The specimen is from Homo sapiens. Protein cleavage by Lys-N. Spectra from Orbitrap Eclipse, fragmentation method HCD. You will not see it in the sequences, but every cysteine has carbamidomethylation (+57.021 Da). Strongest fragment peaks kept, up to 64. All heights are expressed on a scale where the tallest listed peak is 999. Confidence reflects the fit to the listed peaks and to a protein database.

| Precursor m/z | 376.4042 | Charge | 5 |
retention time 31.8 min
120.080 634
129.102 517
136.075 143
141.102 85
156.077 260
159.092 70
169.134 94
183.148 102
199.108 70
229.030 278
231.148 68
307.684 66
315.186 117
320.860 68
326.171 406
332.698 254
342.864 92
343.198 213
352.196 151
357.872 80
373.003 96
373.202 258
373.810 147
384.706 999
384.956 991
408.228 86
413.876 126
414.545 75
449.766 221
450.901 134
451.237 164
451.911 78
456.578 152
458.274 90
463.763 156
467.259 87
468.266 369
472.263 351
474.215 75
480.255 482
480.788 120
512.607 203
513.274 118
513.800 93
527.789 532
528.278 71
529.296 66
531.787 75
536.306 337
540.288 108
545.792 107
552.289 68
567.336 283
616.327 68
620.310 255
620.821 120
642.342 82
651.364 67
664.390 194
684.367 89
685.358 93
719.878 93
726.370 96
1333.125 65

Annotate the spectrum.
* 156.077 = y1+ +H
* 540.288 = y4+ +VRE
* 726.370 = y5+ +W
* 620.310 = y9++
* 413.876 = y9+++
* 684.367 = y10++ +K
* 456.578 = y10+++
* 719.878 = y11++ +A
* 480.255 = y11+++
* 512.607 = y12+++ +P
* 343.198 = b3+ +KVD
* 326.171 = b3-NH3+
* 373.003 = precursor-NH3^5
* 528.278 = internal-ELWV
* 159.092 = imm W

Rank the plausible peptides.
KVDPAKDRELWVREH
Certainty: 99%

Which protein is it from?
Growth arrest-specific protein 7 (GAS7, O60861), residues 450 to 464.

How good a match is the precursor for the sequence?
Error -3.3 ppm vs. calculated m/z 376.4054.

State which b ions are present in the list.
b3.